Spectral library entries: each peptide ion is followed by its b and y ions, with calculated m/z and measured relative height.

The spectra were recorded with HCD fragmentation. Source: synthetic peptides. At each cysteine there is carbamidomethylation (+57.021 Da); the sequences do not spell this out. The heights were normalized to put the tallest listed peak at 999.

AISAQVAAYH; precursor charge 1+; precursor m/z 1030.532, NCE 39
* 156.077 / 999 <y1>
* 319.140 / 280 <y2>
* 185.128 / 240 <b2>
* 272.160 / 190 <b3>
* 390.177 / 100 <y3>
* 461.214 / 90 <y4>
* 343.198 / 80 <b4>
* 471.256 / 80 <b5>
* 570.325 / 40 <b6>
* 560.283 / 30 <y5>
* 641.362 / 30 <b7>

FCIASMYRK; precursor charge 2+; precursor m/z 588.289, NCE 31
* 755.387 / 999 <y6>
* 868.471 / 979 <y7>
* 308.106 / 689 <b2>
* 684.350 / 440 <y5>
* 514.754 / 190 <y8(2+)>
* 421.190 / 140 <b3>
* 1028.502 / 120 <y8>
* 147.113 / 100 <y1>
* 597.318 / 90 <y4>
* 466.277 / 60 <y3>
* 434.739 / 40 <y7(2+)>
* 303.214 / 30 <y2>
* 492.228 / 20 <b4>
* 378.197 / 10 <y6(2+)>

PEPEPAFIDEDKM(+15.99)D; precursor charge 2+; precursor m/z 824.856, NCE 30
* 227.103 / 999 <b2>
* 1196.514 / 799 <y10>
* 598.761 / 440 <y10(2+)>
* 768.272 / 360 <y6>
* 324.155 / 330 <b3>
* 1028.424 / 280 <y8>
* 1422.609 / 280 <y12>
* 881.356 / 260 <y7>
* 281.080 / 200 <y2>
* 653.245 / 160 <y5>
* 409.175 / 150 <y3>
* 524.202 / 140 <y4>
* 711.808 / 120 <y12(2+)>
* 1099.461 / 80 <y9>
* 453.198 / 50 <b4>
* 1325.557 / 40 <y11>

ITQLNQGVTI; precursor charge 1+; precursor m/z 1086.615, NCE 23
* 854.473 / 999 <b8>
* 698.383 / 380 <b6>
* 955.521 / 330 <b9>
* 631.341 / 200 <y6>
* 570.325 / 160 <b5>
* 755.405 / 160 <b7>
* 517.298 / 120 <y5>
* 744.425 / 120 <y7>
* 872.484 / 90 <y8>
* 343.198 / 60 <b3>
* 456.282 / 60 <b4>
* 973.531 / 10 <y9>

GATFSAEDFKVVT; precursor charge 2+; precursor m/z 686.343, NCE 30
* 230.114 / 999 <b3>
* 1153.552 / 819 <b11>
* 219.134 / 420 <y2>
* 995.504 / 390 <y9>
* 120.066 / 380 <y1>
* 446.297 / 210 <y4>
* 1054.484 / 210 <b10>
* 926.389 / 180 <b9>
* 837.435 / 170 <y7>
* 593.366 / 130 <y5>
* 1142.573 / 130 <y10>
* 708.393 / 120 <y6>
* 779.321 / 110 <b8>
* 1252.621 / 100 <b12>
* 129.066 / 90 <b2>
* 464.214 / 90 <b5>
* 664.294 / 90 <b7>
* 377.182 / 70 <b4>
* 535.251 / 60 <b6>
* 571.790 / 20 <y10(2+)>

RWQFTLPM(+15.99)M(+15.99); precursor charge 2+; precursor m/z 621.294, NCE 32
* 410.141 / 999 <y3>
* 832.446 / 979 <b6>
* 166.053 / 250 <y1>
* 719.362 / 240 <b5>
* 313.089 / 200 <y2>
* 1076.535 / 80 <b8>
* 523.225 / 60 <y4>
* 471.246 / 50 <b3>
* 618.315 / 50 <b4>
* 343.188 / 20 <b2>
* 929.499 / 20 <b7>

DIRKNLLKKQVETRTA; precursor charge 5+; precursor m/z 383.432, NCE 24
* 448.251 / 999 <y4>
* 347.204 / 244 <y3>
* 413.263 / 244 <b10(3+)>
* 446.286 / 244 <b11(3+)>
* 577.294 / 222 <y5>
* 370.724 / 178 <b6(2+)>
* 530.809 / 178 <y9(2+)>
* 427.266 / 155 <b7(2+)>
* 191.103 / 111 <y2>
* 466.762 / 111 <y8(2+)>
* 314.182 / 44 <b5(2+)>
* 370.577 / 44 <b9(3+)>
* 489.300 / 44 <b12(3+)>
* 513.314 / 44 <b4>
* 555.361 / 44 <b9(2+)>
* 467.612 / 22 <y12(3+)>
* 510.311 / 22 <y13(3+)>
* 619.391 / 22 <b10(2+)>

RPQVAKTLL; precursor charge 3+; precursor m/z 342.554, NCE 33
* 254.161 / 999 <b2>
* 382.220 / 440 <b3>
* 132.102 / 240 <y1>
* 191.614 / 110 <b3(2+)>
* 680.420 / 110 <b6>
* 552.325 / 100 <b5>
* 474.329 / 80 <y4>
* 481.288 / 80 <b4>
* 545.366 / 70 <y5>
* 391.238 / 50 <b7(2+)>
* 245.186 / 30 <y2>
* 346.234 / 20 <y3>